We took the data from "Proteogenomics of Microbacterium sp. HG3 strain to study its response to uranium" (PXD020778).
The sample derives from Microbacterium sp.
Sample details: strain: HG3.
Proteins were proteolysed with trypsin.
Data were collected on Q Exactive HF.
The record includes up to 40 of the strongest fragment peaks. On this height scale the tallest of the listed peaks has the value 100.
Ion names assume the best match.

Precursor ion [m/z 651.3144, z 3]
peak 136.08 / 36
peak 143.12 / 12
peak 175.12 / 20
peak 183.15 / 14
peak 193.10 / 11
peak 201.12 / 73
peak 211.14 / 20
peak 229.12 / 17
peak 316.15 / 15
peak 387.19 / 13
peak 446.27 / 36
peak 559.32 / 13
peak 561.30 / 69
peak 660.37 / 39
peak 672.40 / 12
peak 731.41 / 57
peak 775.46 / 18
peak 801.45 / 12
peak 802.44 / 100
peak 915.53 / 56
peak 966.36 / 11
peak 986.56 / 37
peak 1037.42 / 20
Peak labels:
| m/z | ion |
|---|---|
| 175.12 | y1 |
| 446.27 | y4 |
| 561.30 | y5 |
| 660.37 | y6 |
| 731.41 | y7 |
| 802.44 | y8 |
| 915.53 | y9 |
| 986.56 | y10 |
| 229.12 | b2 |
| 1037.42 | b10 |
| 201.12 | a2 |
| 387.19 | int(VDAT) |
| 136.08 | imm. Y |
Peptide: DLGYESADDALAAVDATVR
Probability correct: 99%
Lower-ranked matches: none in contention
Molecular formula: C82H130N22O33
Calculated mass: 1950.9171 Da
Share of listed intensity explained: 81%
Backbone bonds with an ion: 9 of 18